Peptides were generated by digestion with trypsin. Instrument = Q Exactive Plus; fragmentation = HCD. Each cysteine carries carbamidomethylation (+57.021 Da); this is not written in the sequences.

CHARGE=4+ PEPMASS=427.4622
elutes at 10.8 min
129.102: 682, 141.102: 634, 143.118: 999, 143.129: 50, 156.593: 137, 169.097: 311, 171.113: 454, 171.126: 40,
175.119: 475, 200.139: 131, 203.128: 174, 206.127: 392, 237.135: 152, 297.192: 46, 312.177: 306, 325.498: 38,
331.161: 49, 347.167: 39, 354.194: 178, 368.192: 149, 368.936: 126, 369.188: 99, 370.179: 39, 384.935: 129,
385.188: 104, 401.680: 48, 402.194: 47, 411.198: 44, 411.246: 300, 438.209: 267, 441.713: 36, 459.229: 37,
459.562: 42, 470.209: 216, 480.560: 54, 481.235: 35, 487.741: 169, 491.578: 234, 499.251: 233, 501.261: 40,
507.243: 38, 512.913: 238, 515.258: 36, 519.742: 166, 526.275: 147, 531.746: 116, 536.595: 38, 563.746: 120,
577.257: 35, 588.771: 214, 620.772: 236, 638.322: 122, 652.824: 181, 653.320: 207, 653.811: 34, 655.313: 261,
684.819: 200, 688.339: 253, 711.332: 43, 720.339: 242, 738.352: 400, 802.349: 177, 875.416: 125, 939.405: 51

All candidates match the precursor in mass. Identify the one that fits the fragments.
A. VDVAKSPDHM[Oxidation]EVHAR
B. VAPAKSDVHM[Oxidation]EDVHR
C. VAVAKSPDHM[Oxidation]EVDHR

B, VAPAKSDVHM[Oxidation]EDVHR.

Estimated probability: 99%
Ions assigned:
- internal-AP-CO, 141.102
- a2, 143.118
- y2^2, 156.593
- internal-AP, 169.097
- b2, 171.113
- y1, 175.119
- internal-AK, 200.139
- y3^2, 206.127
- internal-VH, 237.135
- internal-PAK, 297.192
- y2, 312.177
- internal-KSD, 331.161
- y13^4, 384.935
- y13^4 iso1, 385.188
- y6^2, 401.680
- y3, 411.246
- y7-CH4SO^2, 438.209
- y7^2, 470.209
- y12^3, 480.560
- y8-CH4SO^2, 487.741
- internal-PAKSD, 499.251
- y13^3, 512.913
- y8^2, 519.742
- y4, 526.275
- y14^3, 536.595
- y9^2, 577.257
- y10-CH4SO^2, 588.771
- y10^2, 620.772
- y11-CH4SO^2, 652.824
- y11-CH4SO^2 iso1, 653.320
- y5, 655.313
- y11^2, 684.819
- y12-CH4SO^2, 688.339
- y12-H2O^2, 711.332
- y12^2, 720.339
- y6-CH4SO, 738.352
- y6, 802.349
- y7-CH4SO, 875.416
- y7, 939.405